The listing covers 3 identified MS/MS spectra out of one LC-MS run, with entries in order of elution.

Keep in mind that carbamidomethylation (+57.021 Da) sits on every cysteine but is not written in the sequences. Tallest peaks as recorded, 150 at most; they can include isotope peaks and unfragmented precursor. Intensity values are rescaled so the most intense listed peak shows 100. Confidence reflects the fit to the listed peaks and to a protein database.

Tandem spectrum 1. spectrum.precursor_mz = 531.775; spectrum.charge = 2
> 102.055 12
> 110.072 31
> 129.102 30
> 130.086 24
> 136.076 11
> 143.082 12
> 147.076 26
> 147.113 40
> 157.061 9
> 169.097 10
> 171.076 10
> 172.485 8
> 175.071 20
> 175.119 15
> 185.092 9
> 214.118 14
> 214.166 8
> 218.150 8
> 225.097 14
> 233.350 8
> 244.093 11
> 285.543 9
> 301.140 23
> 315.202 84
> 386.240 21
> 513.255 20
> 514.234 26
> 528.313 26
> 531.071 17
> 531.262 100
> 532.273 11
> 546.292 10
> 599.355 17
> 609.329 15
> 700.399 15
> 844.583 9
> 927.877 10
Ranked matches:
#1 SSSTTAAAAPAK - 99%
Modified residues: none | Calculated mass: 1061.5353 Da | Precursor neutral mass: 1061.535 Da | Stretches of unproven order: S3-T4
Matched peaks: 147.113 y(1) | 218.150 y(2) | 315.202 y(3) | 386.240 y(4) | 528.313 y(6) | 599.355 y(7) | 700.399 y(8) | 175.071 b(2) | 129.102 y(1)-H2O | 130.086 y(1)-NH3 | 157.061 b(2)-H2O | 244.093 b(3)-H2O | 147.076 a(2) | 143.082 internal-AA | 169.097 internal-AP | 214.118 internal-AAA

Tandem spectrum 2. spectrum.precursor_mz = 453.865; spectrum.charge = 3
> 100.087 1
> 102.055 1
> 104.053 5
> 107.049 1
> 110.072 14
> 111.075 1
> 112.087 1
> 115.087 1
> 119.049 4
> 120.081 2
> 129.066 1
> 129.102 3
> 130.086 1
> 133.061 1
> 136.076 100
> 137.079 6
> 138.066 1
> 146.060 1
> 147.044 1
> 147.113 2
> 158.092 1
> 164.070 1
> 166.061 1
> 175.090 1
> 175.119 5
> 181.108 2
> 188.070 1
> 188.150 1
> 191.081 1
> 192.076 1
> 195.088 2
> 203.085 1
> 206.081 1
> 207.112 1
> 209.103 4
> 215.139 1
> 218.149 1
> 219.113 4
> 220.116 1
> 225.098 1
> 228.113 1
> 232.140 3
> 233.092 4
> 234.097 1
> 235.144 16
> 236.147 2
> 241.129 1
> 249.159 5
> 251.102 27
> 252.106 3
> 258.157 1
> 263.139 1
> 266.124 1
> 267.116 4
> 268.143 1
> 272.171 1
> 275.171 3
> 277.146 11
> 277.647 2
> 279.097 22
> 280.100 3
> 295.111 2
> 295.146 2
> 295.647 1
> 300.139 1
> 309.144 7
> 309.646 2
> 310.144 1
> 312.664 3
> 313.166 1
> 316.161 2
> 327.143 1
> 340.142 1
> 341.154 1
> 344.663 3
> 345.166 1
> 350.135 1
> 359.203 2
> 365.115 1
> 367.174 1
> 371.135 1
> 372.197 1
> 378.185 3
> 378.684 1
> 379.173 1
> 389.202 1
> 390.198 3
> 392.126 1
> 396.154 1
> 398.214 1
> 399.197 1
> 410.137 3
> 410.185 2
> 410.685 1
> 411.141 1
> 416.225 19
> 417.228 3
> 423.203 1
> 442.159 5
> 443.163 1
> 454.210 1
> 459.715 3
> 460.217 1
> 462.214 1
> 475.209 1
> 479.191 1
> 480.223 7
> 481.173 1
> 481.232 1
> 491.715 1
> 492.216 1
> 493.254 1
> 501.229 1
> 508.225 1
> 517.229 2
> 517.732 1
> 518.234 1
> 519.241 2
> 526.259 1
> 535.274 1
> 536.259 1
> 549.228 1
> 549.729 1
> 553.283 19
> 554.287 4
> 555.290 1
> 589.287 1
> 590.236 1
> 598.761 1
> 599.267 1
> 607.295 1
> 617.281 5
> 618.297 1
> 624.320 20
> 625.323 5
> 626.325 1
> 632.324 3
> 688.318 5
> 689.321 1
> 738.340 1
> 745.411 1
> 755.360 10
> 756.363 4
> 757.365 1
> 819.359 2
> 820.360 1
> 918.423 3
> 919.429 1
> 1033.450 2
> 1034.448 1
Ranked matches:
#1 VYDYMAHGTM[+15.9949]R - 95%
Modified residues: oxidation on M10 | Calculated mass: 1358.5747 Da | Precursor neutral mass: 1358.573 Da | Stretches of unproven order: V1-Y2, T9-M10
Matched peaks: 175.119 y(1) | 423.203 y(3) | 480.223 y(4) | 617.281 y(5) | 309.144 y(5)²⁺ | 688.318 y(6) | 344.663 y(6)²⁺ | 819.359 y(7) | 410.185 y(7)²⁺ | 491.715 y(8)²⁺ | 549.228 y(9)²⁺ | 263.139 b(2) | 158.092 y(1)-NH3 | 258.157 y(2)-CH4SO | 359.203 y(3)-CH4SO | 416.225 y(4)-CH4SO | 462.214 y(4)-H2O | 553.283 y(5)-CH4SO | 599.267 y(5)-H2O | 277.146 y(5)-CH4SO²⁺ | 300.139 y(5)-H2O²⁺ | 624.320 y(6)-CH4SO | 312.664 y(6)-CH4SO²⁺ | 755.360 y(7)-CH4SO | 378.185 y(7)-CH4SO²⁺ | 918.423 y(8)-CH4SO | 459.715 y(8)-CH4SO²⁺ | 1033.450 y(9)-CH4SO | 517.229 y(9)-CH4SO²⁺ | 235.144 a(2) | 175.090 internal-MA-CO | 181.108 internal-AH-CO | 195.088 internal-HG | 203.085 internal-MA | 209.103 internal-AH | 251.102 internal-YD-CO | 266.124 internal-AHG | 267.116 internal-YM-CO | 279.097 internal-YD | 295.111 internal-YM | 340.142 internal-MAH | 367.174 internal-AHGT | 410.137 internal-DYM | 442.159 internal-YDY | 481.173 internal-DYMA | 104.053 immonium M | 110.072 immonium H | 112.087 immonium R-NH3 | 136.076 immonium Y | 111.075 immonium H 13C | 137.079 immonium Y 13C | 236.147 a(2) 13C | 252.106 internal-YD-CO 13C | 277.647 y(5)-CH4SO²⁺ 13C | 280.100 internal-YD 13C | 309.646 y(5)²⁺ 13C | 310.144 y(5)²⁺ 13C2 | 313.166 y(6)-CH4SO²⁺ 13C | 345.166 y(6)²⁺ 13C | 378.684 y(7)-CH4SO²⁺ 13C | 410.685 y(7)²⁺ 13C | 411.141 internal-DYM 13C | 417.228 y(4)-CH4SO 13C | 443.163 internal-YDY 13C | 460.217 y(8)-CH4SO²⁺ 13C | 492.216 y(8)²⁺ 13C | 517.732 y(9)-CH4SO²⁺ 13C | 518.234 y(9)-CH4SO²⁺ 13C2 | 549.729 y(9)²⁺ 13C | 554.287 y(5)-CH4SO 13C | 555.290 y(5)-CH4SO 13C2 | 625.323 y(6)-CH4SO 13C | 626.325 y(6)-CH4SO 13C2 | 689.321 y(6) 13C | 756.363 y(7)-CH4SO 13C | 757.365 y(7)-CH4SO 13C2 | 820.360 y(7) 13C | 919.429 y(8)-CH4SO 13C | 1034.448 y(9)-CH4SO 13C

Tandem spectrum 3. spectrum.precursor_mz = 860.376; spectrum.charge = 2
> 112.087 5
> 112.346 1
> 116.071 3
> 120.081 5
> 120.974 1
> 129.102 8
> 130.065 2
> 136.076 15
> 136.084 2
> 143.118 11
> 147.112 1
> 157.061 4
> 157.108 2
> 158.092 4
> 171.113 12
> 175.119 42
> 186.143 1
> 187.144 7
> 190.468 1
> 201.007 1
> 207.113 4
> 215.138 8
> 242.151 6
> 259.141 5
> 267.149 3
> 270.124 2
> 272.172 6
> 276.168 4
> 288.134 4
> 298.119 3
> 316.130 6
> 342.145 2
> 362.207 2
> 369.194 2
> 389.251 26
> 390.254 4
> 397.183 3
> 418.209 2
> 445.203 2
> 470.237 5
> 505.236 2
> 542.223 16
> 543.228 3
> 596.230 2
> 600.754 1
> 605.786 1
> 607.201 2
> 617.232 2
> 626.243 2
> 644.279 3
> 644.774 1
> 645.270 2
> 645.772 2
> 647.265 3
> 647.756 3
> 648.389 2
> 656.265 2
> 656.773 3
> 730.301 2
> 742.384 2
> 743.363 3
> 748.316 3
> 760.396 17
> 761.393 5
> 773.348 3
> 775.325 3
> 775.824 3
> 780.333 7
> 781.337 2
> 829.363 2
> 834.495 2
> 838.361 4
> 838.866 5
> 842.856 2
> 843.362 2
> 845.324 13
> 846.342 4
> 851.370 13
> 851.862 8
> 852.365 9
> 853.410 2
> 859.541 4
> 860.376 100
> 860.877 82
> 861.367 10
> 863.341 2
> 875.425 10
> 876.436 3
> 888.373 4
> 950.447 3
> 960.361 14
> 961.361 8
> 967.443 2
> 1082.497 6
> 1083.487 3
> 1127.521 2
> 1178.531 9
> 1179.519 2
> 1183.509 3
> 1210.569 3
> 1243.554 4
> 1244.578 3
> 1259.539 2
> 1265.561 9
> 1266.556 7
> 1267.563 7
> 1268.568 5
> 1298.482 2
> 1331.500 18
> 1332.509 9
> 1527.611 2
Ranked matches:
#1 GLAYDTSDDQQDITR, carrying a sodium ion in place of a proton (+21.982 Da) at an undetermined site - 90%
Precursor neutral mass: 1718.737 Da
Matched peaks: 175.119 y(1) | 276.168 y(2) | 389.251 y(3) | 760.396 y(6) | 875.425 y(7) | 1178.531 y(10) | 775.325 y(13)²⁺ | 171.113 b(2) | 242.151 b(3) | 542.223 b(5) | 730.301 b(7) | 845.324 b(8) | 960.361 b(9) | 1331.500 b(12) | 157.108 y(1)-H2O | 158.092 y(1)-NH3 | 259.141 y(2)-NH3 | 742.384 y(6)-H2O | 743.363 y(6)-NH3 | 1527.611 b(14)-H2O | 143.118 a(2) | 851.370 p-H2O²⁺ | 860.376 p²⁺ | 187.144 internal-IT-CO | 215.138 internal-IT | 112.087 immonium R-NH3 | 136.076 immonium Y | 390.254 y(3) 13C | 543.228 b(5) 13C | 761.393 y(6) 13C | 775.824 y(13)²⁺ 13C | 860.877 p²⁺ 13C | 876.436 y(7) 13C | 961.361 b(9) 13C | 1332.509 b(12) 13C

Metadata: Sample from Arabidopsis thaliana. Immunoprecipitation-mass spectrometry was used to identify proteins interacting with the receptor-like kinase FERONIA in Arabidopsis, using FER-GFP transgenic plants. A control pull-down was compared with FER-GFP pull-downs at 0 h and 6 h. Conditions of this sample: genotype: FER-GFP transgenic; treatment: FER-GFP pull-down. Digestion: trypsin. Spectra from Q Exactive Plus, fragmentation method HCD.